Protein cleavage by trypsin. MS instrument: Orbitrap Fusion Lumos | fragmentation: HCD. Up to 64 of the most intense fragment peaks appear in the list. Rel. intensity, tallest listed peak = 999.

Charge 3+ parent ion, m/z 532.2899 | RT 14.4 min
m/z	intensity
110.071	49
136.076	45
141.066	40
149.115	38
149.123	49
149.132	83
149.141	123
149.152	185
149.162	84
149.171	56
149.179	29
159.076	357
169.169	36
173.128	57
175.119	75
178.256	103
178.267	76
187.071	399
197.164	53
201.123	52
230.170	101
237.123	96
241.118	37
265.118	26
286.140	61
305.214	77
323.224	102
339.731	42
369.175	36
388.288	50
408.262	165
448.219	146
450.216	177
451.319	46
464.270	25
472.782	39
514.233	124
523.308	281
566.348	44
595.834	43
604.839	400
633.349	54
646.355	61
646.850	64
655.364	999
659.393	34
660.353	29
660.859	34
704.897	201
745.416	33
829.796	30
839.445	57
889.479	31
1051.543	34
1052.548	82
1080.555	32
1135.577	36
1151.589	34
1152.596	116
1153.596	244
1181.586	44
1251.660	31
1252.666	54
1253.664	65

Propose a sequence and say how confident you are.
DAVTYTEHAK(tmtpro)R (confidence 0.99)

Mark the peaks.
{"y1+": 175.119, "y3++": 339.731, "y4++": 408.262, "y5++": 472.782, "y6++": 523.308, "y7++": 604.839, "y8++": 655.364, "y9++": 704.897, "b2+": 187.071, "b3+": 286.140, "y5-NH3++": 464.270, "y7-H2O++": 595.834, "y8-H2O++": 646.355, "y8-NH3++": 646.850, "b4-H2O+": 369.175, "a2+": 159.076, "internal VT-CO": 173.128, "internal VT": 201.123, "internal TY-CO": 237.123, "internal TY": 265.118, "imm H": 110.071, "imm Y": 136.076, "cleaved tag": 305.214}

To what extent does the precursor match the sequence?
We calculate m/z 532.2885, so the error is +2.7 ppm.

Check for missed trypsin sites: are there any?
1 (after K10).